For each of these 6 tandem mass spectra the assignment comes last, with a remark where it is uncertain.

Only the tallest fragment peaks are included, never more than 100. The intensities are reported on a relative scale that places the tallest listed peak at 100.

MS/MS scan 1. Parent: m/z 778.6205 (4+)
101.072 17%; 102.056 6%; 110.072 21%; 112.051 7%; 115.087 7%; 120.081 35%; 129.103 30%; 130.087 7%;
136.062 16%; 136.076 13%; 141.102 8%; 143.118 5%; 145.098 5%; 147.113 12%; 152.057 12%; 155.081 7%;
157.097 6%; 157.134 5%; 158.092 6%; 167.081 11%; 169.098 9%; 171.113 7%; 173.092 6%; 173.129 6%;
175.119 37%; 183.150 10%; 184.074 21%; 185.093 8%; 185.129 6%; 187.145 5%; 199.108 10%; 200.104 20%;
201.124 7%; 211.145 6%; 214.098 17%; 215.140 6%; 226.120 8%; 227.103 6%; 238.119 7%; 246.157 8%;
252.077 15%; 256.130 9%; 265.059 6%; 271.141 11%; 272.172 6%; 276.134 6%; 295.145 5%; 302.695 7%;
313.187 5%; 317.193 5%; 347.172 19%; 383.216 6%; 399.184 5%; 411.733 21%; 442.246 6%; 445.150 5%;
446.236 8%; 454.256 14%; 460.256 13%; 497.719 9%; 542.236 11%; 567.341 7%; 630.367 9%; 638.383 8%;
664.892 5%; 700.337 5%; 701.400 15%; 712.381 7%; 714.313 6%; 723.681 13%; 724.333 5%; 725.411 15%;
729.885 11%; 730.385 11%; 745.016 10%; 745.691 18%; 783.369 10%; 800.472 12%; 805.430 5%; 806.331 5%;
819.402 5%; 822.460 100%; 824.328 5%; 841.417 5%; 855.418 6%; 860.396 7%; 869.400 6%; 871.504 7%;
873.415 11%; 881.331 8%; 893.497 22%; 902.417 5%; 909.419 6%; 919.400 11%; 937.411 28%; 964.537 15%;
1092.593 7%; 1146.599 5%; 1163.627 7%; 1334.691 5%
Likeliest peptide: KTMM(+15.99)DGGSLPS(+79.97)PTYTATIAQAAPSAIAAHR
ID confidence: 0.35
Other candidates: KTM(+15.99)MDGGSLPS(+79.97)PTYTATIAQAAPSAIAAHR, probability 0.35; KTM(+15.99)MDGGSLPSPTYT(+79.97)ATIAQAAPSAIAAHR, probability 0.05; KTM(+15.99)MDGGSLPSPT(+79.97)YTATIAQAAPSAIAAHR, probability 0.05
Observed mass: 3110.453 Da
Peaks accounted for, taking the likeliest candidate: y1 (175.119); y3 (383.216); y4 (454.256); y5 (567.341); y6 (638.383); y7 (725.411); y8 (822.460); y8²⁺ (411.733); y9 (893.497); y10 (964.537); y11 (1092.593); y12 (1163.627); b8 (824.328); b9 (937.411); y1-NH3 (158.092); y8-NH3 (805.430); y12-NH3 (1146.599); b8-H2O (806.331); b9-CH4SO (873.415); b9-H2O (919.400); b17-H3PO4²⁺ (869.400); a9 (909.419); int(APS-H2O) (238.119); int(APS) (256.130); int(AQA) (271.141); int(IAQ) (313.187); Imm-Q (101.072); Imm-H (110.072); Imm-Y (136.076)

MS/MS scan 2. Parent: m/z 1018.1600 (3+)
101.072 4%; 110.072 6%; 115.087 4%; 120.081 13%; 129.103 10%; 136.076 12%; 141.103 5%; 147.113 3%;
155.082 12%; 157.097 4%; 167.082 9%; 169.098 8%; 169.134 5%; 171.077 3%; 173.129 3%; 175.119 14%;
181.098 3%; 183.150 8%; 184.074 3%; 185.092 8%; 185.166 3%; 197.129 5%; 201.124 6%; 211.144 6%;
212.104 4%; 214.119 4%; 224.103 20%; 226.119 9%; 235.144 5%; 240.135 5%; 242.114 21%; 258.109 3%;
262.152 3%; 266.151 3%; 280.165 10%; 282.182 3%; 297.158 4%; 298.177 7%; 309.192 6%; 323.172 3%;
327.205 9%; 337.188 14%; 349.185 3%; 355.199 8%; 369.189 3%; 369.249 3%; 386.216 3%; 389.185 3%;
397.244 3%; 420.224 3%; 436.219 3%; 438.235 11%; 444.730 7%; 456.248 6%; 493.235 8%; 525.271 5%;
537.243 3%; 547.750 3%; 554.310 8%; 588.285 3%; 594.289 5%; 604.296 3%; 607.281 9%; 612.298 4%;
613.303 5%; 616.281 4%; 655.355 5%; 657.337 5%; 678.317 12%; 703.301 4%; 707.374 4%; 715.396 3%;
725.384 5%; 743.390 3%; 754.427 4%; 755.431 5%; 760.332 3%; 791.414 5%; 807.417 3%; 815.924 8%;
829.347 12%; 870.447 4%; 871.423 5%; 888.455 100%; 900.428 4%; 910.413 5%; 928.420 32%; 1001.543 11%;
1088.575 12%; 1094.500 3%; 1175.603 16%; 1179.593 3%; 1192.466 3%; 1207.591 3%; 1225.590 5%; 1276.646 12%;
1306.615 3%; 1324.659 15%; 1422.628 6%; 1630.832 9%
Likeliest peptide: YVESHSGS(+79.97)VPSLVPGSLTSSLPLANGSSSR
ID confidence: 0.90
Other candidates: YVESHSGSVPS(+79.97)LVPGSLTSSLPLANGSSSR, probability 0.10
Error: +1.0 ppm
Species: Neurospora crassa
Observed mass: 3051.458 Da
Peaks accounted for, taking the likeliest candidate: y1 (175.119); y2 (262.152); y3 (349.185); y4 (436.219); y5 (493.235); y6 (607.281); y7 (678.317); y8 (791.414); y9 (888.455); y9²⁺ (444.730); y10 (1001.543); y11 (1088.575); y12 (1175.603); y13 (1276.646); y17 (1630.832); y17²⁺ (815.924); b5 (616.281); b6 (703.301); b7 (760.332); b13 (1422.628); y9-H2O (870.447); y9-NH3 (871.423); y17-NH3²⁺ (807.417); b8-H3PO4 (829.347); b9-H3PO4 (928.420); b11-H2O (1192.466); b12-H3PO4 (1225.590); b12-H3PO4²⁺ (613.303); b13-H3PO4 (1324.659); a2 (235.144); int(PG) (155.082); int(PS-CO) (157.097); int(PS-H2O) (167.082); int(VP-CO) (169.134); int(SL-CO) (173.129); int(LP-CO) (183.150); int(PS) (185.092); int(VP) (197.129); int(SL) (201.124); int(LP) (211.144); int(PGS-H2O) (224.103); int(PGS) (242.114); int(PSL-H2O) (280.165); int(PLA) (282.182); int(PSL) (298.177); int(PGSL) (355.199); int(VPSL) (397.244); int(PGSLT) (456.248); Imm-H (110.072); Imm-Y (136.076)

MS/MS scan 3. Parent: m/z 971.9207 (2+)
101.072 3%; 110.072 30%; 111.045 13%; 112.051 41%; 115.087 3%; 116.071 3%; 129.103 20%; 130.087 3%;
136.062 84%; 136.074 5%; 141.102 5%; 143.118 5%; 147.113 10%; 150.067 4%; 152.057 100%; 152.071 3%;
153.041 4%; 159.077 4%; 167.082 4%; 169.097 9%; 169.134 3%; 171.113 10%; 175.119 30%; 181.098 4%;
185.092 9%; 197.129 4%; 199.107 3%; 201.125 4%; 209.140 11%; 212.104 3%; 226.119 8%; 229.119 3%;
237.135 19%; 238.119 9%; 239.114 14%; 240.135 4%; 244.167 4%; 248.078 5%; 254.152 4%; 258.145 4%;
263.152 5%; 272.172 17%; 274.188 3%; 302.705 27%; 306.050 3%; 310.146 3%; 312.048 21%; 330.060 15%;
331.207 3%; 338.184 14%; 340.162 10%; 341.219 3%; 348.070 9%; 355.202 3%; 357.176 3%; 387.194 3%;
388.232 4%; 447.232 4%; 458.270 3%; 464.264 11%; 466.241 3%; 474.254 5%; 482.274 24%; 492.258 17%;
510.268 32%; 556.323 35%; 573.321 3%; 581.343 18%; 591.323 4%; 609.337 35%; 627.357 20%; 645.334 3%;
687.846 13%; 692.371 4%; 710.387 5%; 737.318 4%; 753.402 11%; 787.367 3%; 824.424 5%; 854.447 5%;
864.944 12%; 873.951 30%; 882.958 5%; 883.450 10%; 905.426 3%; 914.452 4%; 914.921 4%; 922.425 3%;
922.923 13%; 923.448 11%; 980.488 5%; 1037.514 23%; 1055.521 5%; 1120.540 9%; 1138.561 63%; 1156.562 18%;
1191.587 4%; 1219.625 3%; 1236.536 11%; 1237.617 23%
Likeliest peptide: GLTTHVTGGS(+79.97)TGS(+79.97)APAGGVR
ID confidence: 0.55
Other candidates: GLTTHVT(+79.97)GGSTGS(+79.97)APAGGVR, probability 0.35
Species: Neurospora crassa
Observed mass: 1941.827 Da
Peaks accounted for, taking the likeliest candidate: y1 (175.119); y2 (274.188); y3 (331.207); y4 (388.232); y6 (556.323); y7 (627.357); b2 (171.113); b5 (510.268); b6 (609.337); b7 (710.387); b9 (824.424); y9-H3PO4 (753.402); y10-H3PO4 (854.447); y14-H3PO4 (1236.536); y17-H3PO4²⁺ (787.367); b3-H2O (254.152); b4-H2O (355.202); b5-H2O (492.258); b6-H2O (591.323); b7-H2O (692.371); b10-H3PO4²⁺ (447.232); a2 (143.118); a3 (244.167); a5 (482.274); a6 (581.343); int(PAG) (226.119); int(APA) (240.135); int(VTG) (258.145); int(THV) (338.184); int(TTH) (340.162); Imm-H (110.072)

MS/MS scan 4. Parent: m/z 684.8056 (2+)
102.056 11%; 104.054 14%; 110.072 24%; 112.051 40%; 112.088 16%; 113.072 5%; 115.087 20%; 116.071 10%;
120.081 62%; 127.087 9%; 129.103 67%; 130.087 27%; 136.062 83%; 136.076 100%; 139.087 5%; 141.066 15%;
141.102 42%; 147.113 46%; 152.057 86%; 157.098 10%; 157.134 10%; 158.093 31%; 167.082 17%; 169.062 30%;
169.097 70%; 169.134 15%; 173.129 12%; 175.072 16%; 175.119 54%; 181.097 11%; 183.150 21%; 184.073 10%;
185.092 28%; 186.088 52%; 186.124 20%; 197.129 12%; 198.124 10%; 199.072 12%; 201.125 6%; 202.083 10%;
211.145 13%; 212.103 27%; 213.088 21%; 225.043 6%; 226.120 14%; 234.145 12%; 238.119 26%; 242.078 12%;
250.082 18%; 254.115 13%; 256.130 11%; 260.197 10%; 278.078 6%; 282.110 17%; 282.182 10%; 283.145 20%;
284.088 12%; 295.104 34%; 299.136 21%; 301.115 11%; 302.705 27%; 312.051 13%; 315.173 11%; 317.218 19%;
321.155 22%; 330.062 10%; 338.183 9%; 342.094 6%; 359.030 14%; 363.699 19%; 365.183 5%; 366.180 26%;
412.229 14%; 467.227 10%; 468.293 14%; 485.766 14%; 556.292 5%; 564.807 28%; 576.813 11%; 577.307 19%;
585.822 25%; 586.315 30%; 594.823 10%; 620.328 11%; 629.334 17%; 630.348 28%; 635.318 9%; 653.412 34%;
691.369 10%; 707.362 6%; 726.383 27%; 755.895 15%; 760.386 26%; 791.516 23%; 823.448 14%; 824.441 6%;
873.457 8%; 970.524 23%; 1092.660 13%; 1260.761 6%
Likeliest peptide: NADPLS(+79.97)AGSDTLK
ID confidence: 0.90
Error: -0.3 ppm
Species: Neurospora crassa
Observed mass: 1367.597 Da
Peaks accounted for: y1 (147.113); y2 (260.197); y6 (620.328); y7 (691.369); b2 (186.088); b3 (301.115); y1-H2O (129.103); y1-NH3 (130.087); y8-H3PO4 (760.386); y10-H3PO4 (970.524); y10-H3PO4²⁺ (485.766); b2-NH3 (169.062); b3-NH3 (284.088); a2 (158.093)

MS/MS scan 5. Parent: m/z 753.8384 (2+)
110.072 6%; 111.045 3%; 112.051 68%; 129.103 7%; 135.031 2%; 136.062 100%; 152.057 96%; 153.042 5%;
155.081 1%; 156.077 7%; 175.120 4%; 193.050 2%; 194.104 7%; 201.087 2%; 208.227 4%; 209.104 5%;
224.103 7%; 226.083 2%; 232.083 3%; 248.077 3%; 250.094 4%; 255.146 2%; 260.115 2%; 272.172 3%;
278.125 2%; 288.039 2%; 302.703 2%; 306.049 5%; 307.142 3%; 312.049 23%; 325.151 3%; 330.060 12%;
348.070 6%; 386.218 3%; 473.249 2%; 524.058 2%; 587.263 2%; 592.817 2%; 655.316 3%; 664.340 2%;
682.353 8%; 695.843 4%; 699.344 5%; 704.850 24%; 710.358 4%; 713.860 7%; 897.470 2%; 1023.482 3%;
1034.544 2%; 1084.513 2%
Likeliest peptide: GATRPSAS(+79.97)PESNPR
ID confidence: 0.75
Other candidates: GATRPS(+79.97)ASPESNPR, probability 0.15
Species: Neurospora crassa
Observed mass: 1505.662 Da
Peaks accounted for, taking the likeliest candidate: y1 (175.120); y2 (272.172); y4 (473.249); y6 (699.344); b4 (386.218); y2-NH3 (255.146); b8-H3PO4 (710.358); b11-H3PO4 (1023.482); prec-H3PO4²⁺ (704.850)

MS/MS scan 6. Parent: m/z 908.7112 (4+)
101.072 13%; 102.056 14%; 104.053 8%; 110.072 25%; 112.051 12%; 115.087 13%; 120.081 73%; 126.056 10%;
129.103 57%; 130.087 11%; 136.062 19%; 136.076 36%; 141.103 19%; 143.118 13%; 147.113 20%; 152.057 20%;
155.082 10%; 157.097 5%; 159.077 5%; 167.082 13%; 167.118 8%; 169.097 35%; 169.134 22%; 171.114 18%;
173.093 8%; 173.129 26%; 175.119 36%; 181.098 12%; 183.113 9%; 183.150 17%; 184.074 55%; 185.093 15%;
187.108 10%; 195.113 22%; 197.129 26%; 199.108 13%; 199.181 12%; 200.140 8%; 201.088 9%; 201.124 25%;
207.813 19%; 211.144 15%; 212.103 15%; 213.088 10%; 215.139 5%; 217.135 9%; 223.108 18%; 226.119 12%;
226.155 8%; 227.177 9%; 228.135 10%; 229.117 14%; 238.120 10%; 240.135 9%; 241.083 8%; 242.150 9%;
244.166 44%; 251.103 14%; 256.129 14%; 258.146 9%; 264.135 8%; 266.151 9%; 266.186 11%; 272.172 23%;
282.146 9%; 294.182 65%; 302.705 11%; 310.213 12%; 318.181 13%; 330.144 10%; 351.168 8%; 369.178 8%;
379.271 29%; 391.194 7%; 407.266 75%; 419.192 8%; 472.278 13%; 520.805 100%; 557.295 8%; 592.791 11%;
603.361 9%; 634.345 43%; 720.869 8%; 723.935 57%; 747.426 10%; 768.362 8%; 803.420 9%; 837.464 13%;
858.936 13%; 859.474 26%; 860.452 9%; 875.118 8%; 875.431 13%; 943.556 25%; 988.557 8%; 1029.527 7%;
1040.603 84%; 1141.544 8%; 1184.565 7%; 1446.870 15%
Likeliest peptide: YSPAPPASRPTSSGYT(+79.97)PTTSVPPVLPPVLPHQPR
ID confidence: 0.20
Other candidates: YSPAPPASRPTS(+79.97)SGYTPTTSVPPVLPPVLPHQPR, probability 0.10; YSPAPPAS(+79.97)RPTSSGYTPTTSVPPVLPPVLPHQPR, probability 0.10; YSPAPPASRPTSS(+79.97)GYTPTTSVPPVLPPVLPHQPR, probability 0.10
Observed mass: 3630.816 Da
Peaks accounted for, taking the likeliest candidate: y1 (175.119); y2 (272.172); y5 (634.345); y6 (747.426); y8 (943.556); y8²⁺ (472.278); y9 (1040.603); y9²⁺ (520.805); y13 (1446.870); y13²⁺ (723.935); b2 (251.103); b4 (419.192); b3-H2O (330.144); a2 (223.108); int(SPA-H2O) (238.120); int(SPA) (256.129); int(PAP) (266.151); int(VPP) (294.182); int(PVL) (310.213); int(PPVL) (407.266); Imm-Q (101.072); Imm-H (110.072); Imm-Y (136.076)

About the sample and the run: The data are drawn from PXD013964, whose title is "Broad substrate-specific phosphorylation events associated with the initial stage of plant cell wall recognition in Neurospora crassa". The biological material was derived from Neurospora crassa. The proteins had been digested by trypsin. The mass spectrometer was Q Exactive.